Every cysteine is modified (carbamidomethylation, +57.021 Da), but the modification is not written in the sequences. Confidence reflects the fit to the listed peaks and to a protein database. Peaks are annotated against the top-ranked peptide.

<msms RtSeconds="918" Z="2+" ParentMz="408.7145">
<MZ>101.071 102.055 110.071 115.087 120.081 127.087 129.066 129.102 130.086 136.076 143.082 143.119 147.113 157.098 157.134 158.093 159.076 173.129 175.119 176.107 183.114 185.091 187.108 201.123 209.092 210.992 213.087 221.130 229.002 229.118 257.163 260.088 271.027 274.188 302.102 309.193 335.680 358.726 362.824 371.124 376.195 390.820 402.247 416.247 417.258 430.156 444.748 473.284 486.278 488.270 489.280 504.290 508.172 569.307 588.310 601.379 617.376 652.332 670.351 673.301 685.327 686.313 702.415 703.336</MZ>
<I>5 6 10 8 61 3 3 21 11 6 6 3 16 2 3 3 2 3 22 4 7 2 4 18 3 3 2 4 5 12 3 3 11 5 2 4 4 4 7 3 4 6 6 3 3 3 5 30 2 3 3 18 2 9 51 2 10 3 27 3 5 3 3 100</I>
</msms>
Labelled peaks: y(1) = 175.12 | y(2) = 274.19 | y(3) = 402.25 | y(4) = 473.28 | y(5) = 588.31 | y(6) = 703.34 | b(2) = 229.12 | y(1)-NH3 = 158.09 | y(2)-NH3 = 257.16 | y(6)-H2O = 685.33 | y(6)-NH3 = 686.31 | a(2) = 201.12 | int. DDAQ = 430.16 | Imm-Q = 101.07
Plausible peptides:
* IDDAQVR (confidence 99%)
Mods: none | Chemical formula: C33H57N11O13 | Precursor error: +0.9 ppm | Intensity explained: 44% | Bond coverage: 6 of 6 | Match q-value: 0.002 | From protein: Sushi, nidogen and EGF-like domain-containing protein 1 (SNED1, Q8TER0) | Location: 255-261 | Taxon: Homo sapiens | Order not shown by the fragments: none
Likely co-fragmented peptide: M[+15.9949]TSGDVLSNRK (3+), giving y(1) = 147.11 | y(3) = 417.26 | y(4) = 504.29 | b(5) = 508.17 | y(5) = 617.38

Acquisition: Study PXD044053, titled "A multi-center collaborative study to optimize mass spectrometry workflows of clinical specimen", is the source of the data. This one is from Homo sapiens. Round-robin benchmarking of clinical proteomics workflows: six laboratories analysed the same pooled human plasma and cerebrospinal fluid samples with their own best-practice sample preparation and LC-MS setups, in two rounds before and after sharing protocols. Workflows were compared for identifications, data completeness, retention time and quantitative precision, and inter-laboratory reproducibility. The digesting enzyme was trypsin. Ions fragmented via HCD.